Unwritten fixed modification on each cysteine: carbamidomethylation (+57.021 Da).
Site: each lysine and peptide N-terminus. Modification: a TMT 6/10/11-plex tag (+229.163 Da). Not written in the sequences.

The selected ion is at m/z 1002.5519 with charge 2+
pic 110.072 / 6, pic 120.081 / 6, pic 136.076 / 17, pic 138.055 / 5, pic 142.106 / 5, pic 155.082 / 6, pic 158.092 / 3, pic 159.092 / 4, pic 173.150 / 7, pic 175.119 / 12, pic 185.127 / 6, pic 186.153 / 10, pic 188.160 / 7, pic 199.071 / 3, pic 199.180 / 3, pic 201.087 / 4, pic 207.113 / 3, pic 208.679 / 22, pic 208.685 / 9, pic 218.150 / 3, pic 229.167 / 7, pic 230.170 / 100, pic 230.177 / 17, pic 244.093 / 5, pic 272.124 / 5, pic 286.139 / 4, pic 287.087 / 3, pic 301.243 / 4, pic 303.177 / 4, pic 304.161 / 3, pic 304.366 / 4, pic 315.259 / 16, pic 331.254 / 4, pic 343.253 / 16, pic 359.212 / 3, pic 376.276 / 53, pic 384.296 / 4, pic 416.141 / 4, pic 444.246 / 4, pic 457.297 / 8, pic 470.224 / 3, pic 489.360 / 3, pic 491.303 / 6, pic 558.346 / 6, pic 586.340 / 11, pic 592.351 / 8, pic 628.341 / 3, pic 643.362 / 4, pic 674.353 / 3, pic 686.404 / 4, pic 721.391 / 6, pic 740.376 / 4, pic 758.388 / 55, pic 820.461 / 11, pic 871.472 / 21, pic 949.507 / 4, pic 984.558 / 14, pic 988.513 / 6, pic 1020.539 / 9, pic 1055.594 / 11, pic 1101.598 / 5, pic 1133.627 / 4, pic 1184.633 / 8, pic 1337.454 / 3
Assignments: 376.276 (y1 +K) | 491.303 (y2 +D) | 592.351 (y3 +T) | 721.391 (y4 +E) | 820.461 (y5 +V) | 949.507 (y6 +E) | 1020.539 (y7 +A) | 1133.627 (y8 +I) | 343.253 (b1 +I) | 457.297 (b2 +N) | 586.340 (b3 +E) | 643.362 (b4 +G) | 758.388 (b5 +D) | 871.472 (b6 +L) | 984.558 (b7 +I) | 1055.594 (b8 +A) | 1184.633 (b9 +E) | 740.376 (b5-H2O) | 315.259 (a1) | 558.346 (a3) | 185.127 (int. IA) | 201.087 (int. AE) | 244.093 (int. NE) | 286.139 (int. GDL) | 416.141 (int. NEGD) | 230.170 (whole tag)
First choice: INEGDLIAEVETDK, secure, 99%
Modified residues: only the fixed ones; Molecular formula: C81[13C]8H148N18[15N]2O31; Precursor error: +3.2 ppm; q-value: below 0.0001; Taxon: Homo sapiens; Observed mass: 2003.089 Da; Order not shown by the fragments: none

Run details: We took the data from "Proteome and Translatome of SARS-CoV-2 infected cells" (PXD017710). The sample was prepared from Homo sapiens. Conditions of this sample: run type: fraction series; material: cells; fraction: 2. Digest: trypsin. Precursors were fragmented using HCD; instrument: Q Exactive HF.